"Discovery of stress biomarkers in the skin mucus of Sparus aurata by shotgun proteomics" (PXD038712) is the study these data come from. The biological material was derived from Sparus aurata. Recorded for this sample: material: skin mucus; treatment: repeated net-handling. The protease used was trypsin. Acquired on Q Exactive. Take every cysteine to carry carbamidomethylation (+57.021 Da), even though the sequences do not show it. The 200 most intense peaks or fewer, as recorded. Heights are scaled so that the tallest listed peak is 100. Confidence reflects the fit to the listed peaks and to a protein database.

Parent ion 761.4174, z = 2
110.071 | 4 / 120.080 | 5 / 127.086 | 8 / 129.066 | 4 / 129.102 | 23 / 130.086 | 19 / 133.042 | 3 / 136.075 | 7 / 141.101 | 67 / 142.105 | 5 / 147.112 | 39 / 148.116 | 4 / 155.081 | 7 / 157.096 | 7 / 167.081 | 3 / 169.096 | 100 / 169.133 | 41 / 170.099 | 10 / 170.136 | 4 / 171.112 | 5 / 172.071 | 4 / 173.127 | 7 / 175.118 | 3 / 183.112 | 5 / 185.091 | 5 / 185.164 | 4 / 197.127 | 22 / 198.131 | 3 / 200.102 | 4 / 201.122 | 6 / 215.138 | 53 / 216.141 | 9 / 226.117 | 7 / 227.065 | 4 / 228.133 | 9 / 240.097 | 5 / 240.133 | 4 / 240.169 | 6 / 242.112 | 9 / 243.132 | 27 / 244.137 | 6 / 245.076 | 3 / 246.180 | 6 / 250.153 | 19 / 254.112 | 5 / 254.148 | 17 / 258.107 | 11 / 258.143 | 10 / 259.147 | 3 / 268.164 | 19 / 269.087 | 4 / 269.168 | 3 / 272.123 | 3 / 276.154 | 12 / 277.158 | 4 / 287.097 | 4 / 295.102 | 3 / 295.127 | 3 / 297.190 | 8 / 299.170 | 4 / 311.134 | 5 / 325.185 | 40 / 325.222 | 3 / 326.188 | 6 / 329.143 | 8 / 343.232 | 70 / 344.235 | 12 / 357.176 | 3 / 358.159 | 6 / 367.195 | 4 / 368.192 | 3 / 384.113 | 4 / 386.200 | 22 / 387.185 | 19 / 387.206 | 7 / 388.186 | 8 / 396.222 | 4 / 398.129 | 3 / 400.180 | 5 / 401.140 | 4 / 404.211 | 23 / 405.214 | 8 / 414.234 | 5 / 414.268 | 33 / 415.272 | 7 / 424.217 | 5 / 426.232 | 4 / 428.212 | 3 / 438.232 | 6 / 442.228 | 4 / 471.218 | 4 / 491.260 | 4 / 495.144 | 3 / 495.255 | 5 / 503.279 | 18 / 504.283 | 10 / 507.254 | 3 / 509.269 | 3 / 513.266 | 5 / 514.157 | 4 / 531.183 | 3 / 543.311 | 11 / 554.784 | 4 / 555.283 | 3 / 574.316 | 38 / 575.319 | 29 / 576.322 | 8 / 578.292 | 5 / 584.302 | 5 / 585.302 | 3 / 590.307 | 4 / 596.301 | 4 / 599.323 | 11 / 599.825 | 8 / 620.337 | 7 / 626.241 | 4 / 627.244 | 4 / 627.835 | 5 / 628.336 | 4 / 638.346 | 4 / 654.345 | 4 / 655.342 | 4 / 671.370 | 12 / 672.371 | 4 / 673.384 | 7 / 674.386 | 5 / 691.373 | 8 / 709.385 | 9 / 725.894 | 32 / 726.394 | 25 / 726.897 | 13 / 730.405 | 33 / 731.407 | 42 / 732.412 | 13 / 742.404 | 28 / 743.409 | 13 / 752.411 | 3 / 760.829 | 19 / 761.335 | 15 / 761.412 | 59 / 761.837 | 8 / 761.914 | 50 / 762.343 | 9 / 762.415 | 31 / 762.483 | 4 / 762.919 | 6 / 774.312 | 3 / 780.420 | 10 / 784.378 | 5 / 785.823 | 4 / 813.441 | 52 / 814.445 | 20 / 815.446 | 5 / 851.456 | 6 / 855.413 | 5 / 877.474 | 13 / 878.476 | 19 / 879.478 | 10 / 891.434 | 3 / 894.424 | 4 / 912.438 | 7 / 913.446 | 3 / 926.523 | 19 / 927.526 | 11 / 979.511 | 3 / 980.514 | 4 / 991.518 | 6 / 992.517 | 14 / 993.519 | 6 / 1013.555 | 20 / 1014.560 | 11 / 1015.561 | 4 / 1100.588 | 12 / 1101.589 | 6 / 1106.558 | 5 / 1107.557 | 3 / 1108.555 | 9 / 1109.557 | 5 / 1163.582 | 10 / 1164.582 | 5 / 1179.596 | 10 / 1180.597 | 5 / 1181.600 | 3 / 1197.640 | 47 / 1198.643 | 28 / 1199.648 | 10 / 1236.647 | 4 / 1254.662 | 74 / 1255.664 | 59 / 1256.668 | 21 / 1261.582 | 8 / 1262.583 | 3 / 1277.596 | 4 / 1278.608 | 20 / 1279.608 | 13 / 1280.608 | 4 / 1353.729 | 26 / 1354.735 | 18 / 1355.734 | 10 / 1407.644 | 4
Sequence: APVGPSSIAAQEAPVK (99%)
Theoretical neutral mass: 1520.8199 Da
Precursor mass error: +0.3 ppm
Explained intensity: 65%
Bonds covered: 15 of 15
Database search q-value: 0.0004
From protein: Eukaryotic translation initiation factor 4 gamma, 1a (EIF4G1, A0A671UT41)
Position in protein: 404-419
Protein's organism: Sparus aurata
Termini: one end was not made by the enzyme
Order taken from the database: none
Fragment ions: 147.112 [y1 +K] | 246.180 [y2 +V] | 343.232 [y3 +P] | 414.268 [y4 +A] | 543.311 [y5 +E] | 671.370 [y6 +Q] | 742.404 [y7 +A] | 813.441 [y8 +A] | 926.523 [y9 +I] | 1013.555 [y10 +S] | 1100.588 [y11 +S] | 1197.640 [y12 +P] | 599.323 [y12^2+] | 1254.662 [y13 +G] | 627.835 [y13^2+] | 1353.729 [y14 +V] | 725.894 [y15^2+ +P] | 169.096 [b2 +AP] | 268.164 [b3 +V] | 325.185 [b4 +G] | 509.269 [b6 +PS] | 596.301 [b7 +S] | 709.385 [b8 +I] | 780.420 [b9 +A] | 851.456 [b10 +A] | 979.511 [b11 +Q] | 1108.555 [b12 +E] | 1179.596 [b13 +A] | 129.102 [y1-18] | 130.086 [y1-17] | 325.222 [y3-18] | 654.345 [y6-17] | 1236.647 [y13-18] | 250.153 [b3-18] | 491.260 [b6-18] | 578.292 [b7-18] | 691.373 [b8-18] | 141.101 [a2] | 240.169 [a3] | 297.190 [a4] | 752.411 [parent-18^2+] | 761.412 [parent^2+] | 127.086 [internal GP-28] | 155.081 [internal GP] | 157.096 [internal VG] | 167.081 [internal PS-18] | 169.133 [internal PV-28] | 173.127 [internal SI-28] | 183.112 [internal SI-18] | 185.091 [internal PS] | 197.127 [internal PV] | 200.102 [internal AQ] | 201.122 [internal SI] | 240.097 [internal QE-18] | 242.112 [internal GPS] | 254.112 [internal PSS-18] | 254.148 [internal PVG] | 258.107 [internal QE] | 272.123 [internal PSS] | 311.134 [internal AQE-18] | 329.143 [internal AQE] | 400.180 [internal AAQE] | 438.232 [internal PVGPS] | 142.105 [a2 13C] | 148.116 [y1 13C] | 170.099 [b2 13C] | 170.136 [internal PV-28 13C] | 198.131 [internal PV 13C] | 269.168 [b3 13C] | 326.188 [b4 13C] | 344.235 [y3 13C] | 415.272 [y4 13C] | 599.825 [y12^2+ 13C] | 628.336 [y13^2+ 13C] | 672.371 [y6 13C] | 726.394 [y15^2+ 13C] | 726.897 [y15^2+ 13C2] | 743.409 [y7 13C] | 761.914 [parent^2+ 13C] | 762.415 [parent^2+ 13C2] | 762.919 [parent^2+ 13C3] | 814.445 [y8 13C] | 815.446 [y8 13C2] | 927.526 [y9 13C] | 1014.560 [y10 13C] | 1015.561 [y10 13C2] | 1101.589 [y11 13C] | 1109.557 [b12 13C] | 1180.597 [b13 13C] | 1181.600 [b13 13C2] | 1198.643 [y12 13C] | 1199.648 [y12 13C2] | 1255.664 [y13 13C] | 1256.668 [y13 13C2] | 1354.735 [y14 13C] | 1355.734 [y14 13C2]